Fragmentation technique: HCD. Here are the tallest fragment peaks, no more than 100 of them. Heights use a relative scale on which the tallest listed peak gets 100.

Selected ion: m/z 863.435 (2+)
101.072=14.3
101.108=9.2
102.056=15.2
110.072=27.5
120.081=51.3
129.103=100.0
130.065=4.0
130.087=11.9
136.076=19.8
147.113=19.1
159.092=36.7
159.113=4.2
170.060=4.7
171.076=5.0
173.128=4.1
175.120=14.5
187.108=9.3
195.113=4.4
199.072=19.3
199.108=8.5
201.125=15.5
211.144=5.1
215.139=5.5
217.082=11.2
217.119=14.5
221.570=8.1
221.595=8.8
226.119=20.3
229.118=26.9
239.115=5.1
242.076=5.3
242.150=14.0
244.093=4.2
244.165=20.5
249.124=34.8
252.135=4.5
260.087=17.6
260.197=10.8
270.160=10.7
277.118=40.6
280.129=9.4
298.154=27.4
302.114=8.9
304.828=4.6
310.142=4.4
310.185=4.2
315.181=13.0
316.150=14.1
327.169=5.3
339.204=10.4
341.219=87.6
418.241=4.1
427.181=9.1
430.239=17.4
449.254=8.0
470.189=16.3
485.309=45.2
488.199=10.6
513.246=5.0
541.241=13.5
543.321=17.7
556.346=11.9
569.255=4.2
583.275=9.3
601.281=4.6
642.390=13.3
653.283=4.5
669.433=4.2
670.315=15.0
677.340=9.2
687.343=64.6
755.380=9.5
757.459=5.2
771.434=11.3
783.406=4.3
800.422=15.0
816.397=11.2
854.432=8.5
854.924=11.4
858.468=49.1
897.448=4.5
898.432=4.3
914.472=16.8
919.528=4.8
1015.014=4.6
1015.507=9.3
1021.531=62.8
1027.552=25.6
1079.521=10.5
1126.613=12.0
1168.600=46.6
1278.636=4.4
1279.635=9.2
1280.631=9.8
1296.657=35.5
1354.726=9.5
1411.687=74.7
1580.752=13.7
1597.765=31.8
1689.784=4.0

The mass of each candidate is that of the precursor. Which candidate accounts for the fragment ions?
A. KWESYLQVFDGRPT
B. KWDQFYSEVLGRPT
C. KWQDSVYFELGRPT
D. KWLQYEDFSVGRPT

B, sequence KWDQFYSEVLGRPT. Matched b and y ions per candidate: 7 for A, 13 for B, 9 for C and 7 for D.

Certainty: secure, 99%
Fragment ions:
| m/z | ion |
|---|---|
| 101.072 | imm. Q |
| 101.108 | a(1) |
| 102.056 | y(1)-H2O |
| 120.081 | imm. F |
| 136.076 | imm. Y |
| 159.092 | imm. W |
| 199.108 | y(2)-H2O |
| 217.119 | y(2) |
| 298.154 | b(2)-NH3 |
| 315.181 | b(2) |
| 316.150 | int SEV |
| 430.239 | y(4) |
| 541.241 | b(4)-NH3 |
| 543.321 | y(5) |
| 583.275 | b(9)-H2O^2 |
| 642.390 | y(6) |
| 755.380 | b(12)^2 |
| 771.434 | y(7) |
| 854.432 | precursor-H2O^2 |
| 854.924 | precursor-NH3^2 |
| 858.468 | y(8) |
| 1021.531 | y(9) |
| 1168.600 | y(10) |
| 1279.635 | y(11)-NH3 |
| 1280.631 | y(11)-NH3 13C |
| 1296.657 | y(11) |
| 1411.687 | y(12) |
| 1580.752 | y(13)-NH3 |
| 1597.765 | y(13) |